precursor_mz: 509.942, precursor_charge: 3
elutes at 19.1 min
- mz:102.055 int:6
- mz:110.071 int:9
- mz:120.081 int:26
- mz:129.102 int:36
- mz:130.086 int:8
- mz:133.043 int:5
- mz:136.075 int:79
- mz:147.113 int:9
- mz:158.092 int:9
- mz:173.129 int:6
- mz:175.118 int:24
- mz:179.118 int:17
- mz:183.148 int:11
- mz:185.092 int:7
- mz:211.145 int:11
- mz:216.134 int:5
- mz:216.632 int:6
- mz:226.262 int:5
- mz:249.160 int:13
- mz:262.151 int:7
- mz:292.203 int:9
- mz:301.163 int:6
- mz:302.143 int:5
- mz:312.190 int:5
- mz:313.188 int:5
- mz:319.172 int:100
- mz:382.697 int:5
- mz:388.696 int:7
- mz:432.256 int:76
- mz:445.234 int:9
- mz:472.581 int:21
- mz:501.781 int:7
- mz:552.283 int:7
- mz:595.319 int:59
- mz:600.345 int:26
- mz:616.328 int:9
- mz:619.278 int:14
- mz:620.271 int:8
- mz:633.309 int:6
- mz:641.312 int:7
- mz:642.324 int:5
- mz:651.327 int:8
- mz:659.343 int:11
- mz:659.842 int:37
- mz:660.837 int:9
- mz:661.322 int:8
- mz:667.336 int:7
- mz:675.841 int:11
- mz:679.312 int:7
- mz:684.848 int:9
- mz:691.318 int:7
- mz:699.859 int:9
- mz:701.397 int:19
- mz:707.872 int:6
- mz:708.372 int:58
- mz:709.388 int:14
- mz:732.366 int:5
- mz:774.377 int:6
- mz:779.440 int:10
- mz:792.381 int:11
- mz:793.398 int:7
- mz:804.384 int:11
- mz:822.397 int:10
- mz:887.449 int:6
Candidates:
1. IPSKVDSALYLGSR with a sodium ion in place of a proton (+21.982 Da) (unlocalised) (probable, 90%)
Neutral mass: 1526.804 Da
Ions assigned: 136.075 (imm. Y); 158.092 (y1-NH3); 175.118 (y1); 183.148 (a2); 185.092 (int(PS)); 211.145 (b2); 216.134 (int(SK)); 216.632 (y4 2+); 262.151 (y2); 301.163 (y3-H2O); 302.143 (y3-NH3); 313.188 (int(PSK)); 319.172 (y3); 432.256 (y4); 595.319 (y5); 659.343 (y12 2+); 707.872 (y13 2+); 779.440 (y7)

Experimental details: Protease: trypsin. Run on Orbitrap Exploris 480.